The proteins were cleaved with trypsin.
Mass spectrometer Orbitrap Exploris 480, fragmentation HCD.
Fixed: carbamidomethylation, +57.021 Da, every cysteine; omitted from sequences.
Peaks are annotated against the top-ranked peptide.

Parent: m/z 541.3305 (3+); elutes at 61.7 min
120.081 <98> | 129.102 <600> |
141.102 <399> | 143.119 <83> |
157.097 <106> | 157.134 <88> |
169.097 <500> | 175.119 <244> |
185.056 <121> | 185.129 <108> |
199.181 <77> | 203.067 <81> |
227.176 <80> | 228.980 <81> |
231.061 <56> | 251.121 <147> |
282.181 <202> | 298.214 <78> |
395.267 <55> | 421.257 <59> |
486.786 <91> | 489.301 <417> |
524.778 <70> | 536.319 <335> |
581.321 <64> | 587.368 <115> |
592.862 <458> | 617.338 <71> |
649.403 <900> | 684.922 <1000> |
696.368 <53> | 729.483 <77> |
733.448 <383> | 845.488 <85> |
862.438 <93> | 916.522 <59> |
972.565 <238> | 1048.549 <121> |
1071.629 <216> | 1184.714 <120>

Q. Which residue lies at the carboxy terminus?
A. It is arginine (R).

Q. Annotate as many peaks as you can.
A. a2 = 129.102, internal PA-CO = 141.102, b2 = 157.097, internal AL-CO = 157.134, internal PA = 169.097, y1 = 175.119, internal AL = 185.129, internal LL-CO = 199.181, internal LL = 227.176, internal PAL = 282.181, internal ALL = 298.214, internal PALL = 395.267, y12(3+) = 489.301, y8(2+) = 536.319, y4 = 587.368, y9(2+) = 592.862, y10(2+) = 649.403, y11(2+) = 684.922, y12(2+) = 733.448, y8 = 1071.629, y9 = 1184.714

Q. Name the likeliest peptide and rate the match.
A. GVPALLINEKWLIR
Assignment confidence: near certain, 99%
Alternative assignments: none